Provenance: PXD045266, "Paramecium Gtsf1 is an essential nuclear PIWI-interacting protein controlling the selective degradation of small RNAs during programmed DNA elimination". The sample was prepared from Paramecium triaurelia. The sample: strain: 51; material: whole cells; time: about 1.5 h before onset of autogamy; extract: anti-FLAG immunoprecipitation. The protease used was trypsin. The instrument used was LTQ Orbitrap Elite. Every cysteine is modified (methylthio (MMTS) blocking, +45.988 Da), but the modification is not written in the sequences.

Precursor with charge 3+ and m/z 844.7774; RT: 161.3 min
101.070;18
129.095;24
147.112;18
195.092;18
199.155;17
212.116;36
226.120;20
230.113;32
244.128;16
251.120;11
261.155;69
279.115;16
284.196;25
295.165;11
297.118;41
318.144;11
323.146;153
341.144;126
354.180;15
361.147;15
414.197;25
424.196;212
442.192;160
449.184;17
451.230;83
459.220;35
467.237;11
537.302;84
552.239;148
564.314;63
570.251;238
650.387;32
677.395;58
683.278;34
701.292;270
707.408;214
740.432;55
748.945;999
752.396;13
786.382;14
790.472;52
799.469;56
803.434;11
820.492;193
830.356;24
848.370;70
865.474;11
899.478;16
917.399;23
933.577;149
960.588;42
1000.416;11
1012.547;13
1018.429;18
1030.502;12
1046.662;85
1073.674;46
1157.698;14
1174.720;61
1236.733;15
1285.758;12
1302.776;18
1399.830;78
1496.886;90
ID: (-17.03)-QTQTQMFSTPPQQLILGIIYNK (near certain, 99%)
PTMs: cyclisation to pyroglutamate on the N-terminus
Formula: C115H182N28O34S
Calculated mass: 2531.3094 Da
Explained intensity: 80%
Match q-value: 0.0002
Precursor neutral mass: 2531.310 Da
Order not shown by the fragments: Q1-Q3, F7-S8, I19-Y20
Assigned peaks: y1 at 147.112, y2 at 261.155, y4 at 537.302, y5 at 650.387, y6 at 707.408, y7 at 820.492, y8 at 933.577, y9 at 1046.662, y10 at 1174.720, y11 at 1302.776, y12 at 1399.830, y13 at 1496.886, y13²⁺ at 748.945, y14²⁺ at 799.469, b3 at 341.144, b4 at 442.192, b5 at 570.251, b6 at 701.292, y2-NH3 at 244.128, y10-NH3 at 1157.698, y11-NH3 at 1285.758, y13-NH3²⁺ at 740.432, b5-H2O at 552.239, b6-H2O at 683.278, b7-H2O at 830.356, b9-H2O at 1018.429, a4 at 414.197, internal-PQ at 226.120, internal-TQ at 230.113, internal-MF-CO at 251.120, internal-MF at 279.115, internal-ILG at 284.196, internal-PPQQ at 451.230, internal-TQTQ at 459.220, internal-PPQQL at 564.314, internal-PPQQLI at 677.395, immonium Q at 101.070